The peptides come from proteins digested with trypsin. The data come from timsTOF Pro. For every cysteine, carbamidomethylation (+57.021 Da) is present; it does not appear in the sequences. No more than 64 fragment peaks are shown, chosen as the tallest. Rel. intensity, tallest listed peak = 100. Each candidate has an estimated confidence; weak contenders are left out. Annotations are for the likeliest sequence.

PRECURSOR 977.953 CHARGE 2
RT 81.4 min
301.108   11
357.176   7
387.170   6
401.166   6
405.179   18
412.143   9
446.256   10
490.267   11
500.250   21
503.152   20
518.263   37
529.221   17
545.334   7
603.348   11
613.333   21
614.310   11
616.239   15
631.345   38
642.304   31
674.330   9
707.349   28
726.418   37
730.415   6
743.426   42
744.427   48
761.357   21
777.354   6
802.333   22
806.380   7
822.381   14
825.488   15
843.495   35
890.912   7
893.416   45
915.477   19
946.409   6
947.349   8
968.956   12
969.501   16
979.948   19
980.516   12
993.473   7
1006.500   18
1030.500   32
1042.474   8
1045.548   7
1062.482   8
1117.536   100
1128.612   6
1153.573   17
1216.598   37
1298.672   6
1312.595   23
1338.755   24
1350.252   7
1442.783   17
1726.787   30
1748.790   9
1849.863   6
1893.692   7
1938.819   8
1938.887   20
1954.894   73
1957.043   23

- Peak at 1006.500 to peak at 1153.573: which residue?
  The residue mass of phenylalanine (F) is 147.068, which matches the gap of 147.073.

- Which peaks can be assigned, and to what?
  357.176 (b3); 529.221 (b5); 614.310 (a6); 642.304 (b6); 707.349 (y7); 802.333 (b7); 822.381 (y8); 893.416 (y9); 968.956 (precursor-H2O²⁺); 1006.500 (y10); 1062.482 (b9); 1153.573 (y11); 1726.787 (y16); 1954.894 (precursor)

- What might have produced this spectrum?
  DIQGDICFLADGSESISK, 99%

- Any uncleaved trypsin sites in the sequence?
  Missed sites: 0.